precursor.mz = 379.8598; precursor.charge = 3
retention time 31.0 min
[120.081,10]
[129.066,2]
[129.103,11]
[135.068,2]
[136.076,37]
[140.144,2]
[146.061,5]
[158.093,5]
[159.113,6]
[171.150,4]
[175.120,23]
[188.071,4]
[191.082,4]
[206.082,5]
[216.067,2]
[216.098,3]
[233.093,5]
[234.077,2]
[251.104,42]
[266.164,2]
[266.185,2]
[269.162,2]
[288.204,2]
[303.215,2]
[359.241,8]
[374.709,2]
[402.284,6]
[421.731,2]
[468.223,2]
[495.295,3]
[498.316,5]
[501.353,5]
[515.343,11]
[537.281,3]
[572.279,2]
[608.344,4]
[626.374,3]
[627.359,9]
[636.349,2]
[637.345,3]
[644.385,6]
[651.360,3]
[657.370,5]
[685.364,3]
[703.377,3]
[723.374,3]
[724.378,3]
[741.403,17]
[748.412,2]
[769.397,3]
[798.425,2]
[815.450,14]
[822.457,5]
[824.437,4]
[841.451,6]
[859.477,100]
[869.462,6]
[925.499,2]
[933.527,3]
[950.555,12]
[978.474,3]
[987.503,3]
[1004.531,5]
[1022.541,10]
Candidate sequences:
  DYTNERALR (confident)
Error: +0.1 ppm | Matched intensity: 61% | Bonds covered: 7 of 8 | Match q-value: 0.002 | Protein match: DNA-directed RNA polymerase II subunit RPB1 (POLR2A, P24928) | Position in protein: 923-931 | Order not fixed by the main ion series: T3-N4
Matched peaks:
[120.081,10] = ?
[129.066,2] = ?
[129.103,11] = ?
[135.068,2] = ?
[136.076,37] = Y immonium
[140.144,2] = ?
[146.061,5] = ?
[158.093,5] = y1-17
[159.113,6] = ?
[171.150,4] = ?
[175.120,23] = y1
[188.071,4] = ?
[191.082,4] = ?
[206.082,5] = ?
[216.067,2] = ?
[216.098,3] = internal TN
[233.093,5] = ?
[234.077,2] = ?
[251.104,42] = a2
[266.164,2] = ?
[266.185,2] = ?
[269.162,2] = ?
[288.204,2] = y2
[303.215,2] = ?
[359.241,8] = y3
[374.709,2] = ?
[402.284,6] = ?
[421.731,2] = y7-17(2+)
[468.223,2] = ?
[495.295,3] = ?
[498.316,5] = y4-17
[501.353,5] = ?
[515.343,11] = y4
[537.281,3] = ?
[572.279,2] = ?
[608.344,4] = ?
[626.374,3] = y5-18
[627.359,9] = y5-17
[636.349,2] = ?
[637.345,3] = ?
[644.385,6] = y5
[651.360,3] = ?
[657.370,5] = ?
[685.364,3] = ?
[703.377,3] = ?
[723.374,3] = ?
[724.378,3] = ?
[741.403,17] = y6-17
[748.412,2] = ?
[769.397,3] = ?
[798.425,2] = ?
[815.450,14] = ?
[822.457,5] = ?
[824.437,4] = ?
[841.451,6] = ?
[859.477,100] = y7
[869.462,6] = ?
[925.499,2] = ?
[933.527,3] = ?
[950.555,12] = ?
[978.474,3] = ?
[987.503,3] = ?
[1004.531,5] = y8-18
[1022.541,10] = y8

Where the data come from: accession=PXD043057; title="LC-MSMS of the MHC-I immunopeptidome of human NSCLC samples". Organism: Homo sapiens. The sample: material: lung tumor tissue; clinical group: non-small cell lung carcinoma; extract: MHC class I immunoprecipitation (W6/32), eluted peptides. Take into account that no protease digestion was applied to these peptides. Instrument: orbitrap.